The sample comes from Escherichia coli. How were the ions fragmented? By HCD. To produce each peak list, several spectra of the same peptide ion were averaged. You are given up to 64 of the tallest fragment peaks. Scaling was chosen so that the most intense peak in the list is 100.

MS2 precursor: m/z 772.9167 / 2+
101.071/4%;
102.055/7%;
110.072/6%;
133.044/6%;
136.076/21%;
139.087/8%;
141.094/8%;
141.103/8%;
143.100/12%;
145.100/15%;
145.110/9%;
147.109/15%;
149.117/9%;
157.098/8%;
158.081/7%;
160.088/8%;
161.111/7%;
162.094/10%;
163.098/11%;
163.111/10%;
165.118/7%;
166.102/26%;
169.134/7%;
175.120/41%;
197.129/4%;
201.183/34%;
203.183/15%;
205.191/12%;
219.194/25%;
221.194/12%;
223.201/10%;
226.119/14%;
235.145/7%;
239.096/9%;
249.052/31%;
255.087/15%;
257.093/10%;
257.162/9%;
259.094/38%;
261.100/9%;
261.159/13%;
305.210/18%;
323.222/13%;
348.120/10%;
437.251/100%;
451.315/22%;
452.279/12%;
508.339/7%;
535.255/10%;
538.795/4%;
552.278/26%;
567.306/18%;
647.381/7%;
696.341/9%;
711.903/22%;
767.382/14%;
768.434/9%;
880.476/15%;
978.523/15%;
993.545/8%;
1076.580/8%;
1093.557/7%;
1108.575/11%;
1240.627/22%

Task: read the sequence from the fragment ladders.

The precursor at m/z 772.9167, charge 2+, has a neutral mass of 1543.819 Da.

Starting from water plus a proton (19.018), the y series reads from the C-terminus:
y1 175.120: +156.102 = R
y3 437.251: +262.131 = tentatively V + Y, order unknown
y4 552.278: +115.027 = perhaps D
y ion 978.523: +426.245 = an unread stretch
y ion 1093.557: +115.034 = D
From the last y ion to the intact peptide (MH+): 451.27 = F with the terminal +304.21

We read the b series from the N-terminus, starting from a proton (1.007):
b1 452.279: +451.272 = F with the terminal +304.21
b2 567.306: +115.027 = D
b3 696.341: +129.035 = E
b4 767.382: +71.041 = A
b5 880.476: +113.094 = L/I
b6 993.545: +113.069 = L/I
b7 1108.575: +115.030 = perhaps D
Beyond the last b ion, up to the whole peptide (MH+, less water): 418.24 = an unread stretch

Sequence with mass gaps: [iTRAQ8plex]-FDEALL{115.030}{262.131}R. L stands for leucine or isoleucine, which have the same mass.

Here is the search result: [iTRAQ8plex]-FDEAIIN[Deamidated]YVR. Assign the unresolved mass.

N[Deamidated] weighs 115.027, for the gap of 115.030.
YV weighs 262.132, for the gap of 262.131.
Calculated mass 1543.819 Da; observed 1543.819 Da.

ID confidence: 99%
Identified fragments:
175.120	y1+
437.251	y3+
552.278	y4+
978.523	y8+
1093.557	y9+
452.279	b1+
567.306	b2+
696.341	b3+
767.382	b4+
880.476	b5+
993.545	b6+
1108.575	b7+
257.162	y2-NH3+
535.255	y4-NH3+
102.055	immonium E
136.076	immonium Y
305.210	cleaved tag